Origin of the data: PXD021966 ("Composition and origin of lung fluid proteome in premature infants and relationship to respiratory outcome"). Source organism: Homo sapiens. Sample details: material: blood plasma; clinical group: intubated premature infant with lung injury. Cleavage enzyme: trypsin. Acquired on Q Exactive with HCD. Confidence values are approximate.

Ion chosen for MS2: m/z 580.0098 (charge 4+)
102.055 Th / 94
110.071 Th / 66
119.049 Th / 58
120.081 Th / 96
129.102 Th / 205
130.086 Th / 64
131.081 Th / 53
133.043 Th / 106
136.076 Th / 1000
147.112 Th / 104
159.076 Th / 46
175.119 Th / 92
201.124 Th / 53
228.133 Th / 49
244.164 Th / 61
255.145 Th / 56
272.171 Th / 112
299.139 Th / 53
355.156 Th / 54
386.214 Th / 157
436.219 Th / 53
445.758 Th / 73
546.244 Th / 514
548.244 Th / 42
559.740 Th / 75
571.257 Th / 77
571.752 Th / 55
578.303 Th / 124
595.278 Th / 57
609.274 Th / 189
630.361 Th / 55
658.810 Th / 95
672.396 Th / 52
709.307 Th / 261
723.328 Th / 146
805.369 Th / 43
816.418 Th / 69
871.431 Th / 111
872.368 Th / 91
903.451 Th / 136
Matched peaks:
ion	m/z
y1 +R	175.12
y2 +P	272.17
y3 +N	386.21
y4 +C[Carbamidomethyl]	546.24
y5 +Y	709.31
y5^2+	355.16
y6 +Y	872.37
b1 +[Carbamidomethyl]-T	159.08
b9^2+	559.74
b10^2+ +V	609.27
b11^2+ +V	658.81
b12^2+ +E	723.33
y2-NH3	255.15
a1	131.08
Imm-E	102.06
Imm-H	110.07
Imm-C(cam)	133.04
Imm-Y	136.08
Candidates, best first: {"[Carbamidomethyl]-TKEEYGHSEVVEYYC[Carbamidomethyl]NPR": 0.55, "TKEEYGH[Carbamidomethyl]SEVVEYYC[Carbamidomethyl]NPR": 0.05, "another sequence or form": 0.40}
Observed mass: 2316.010 Da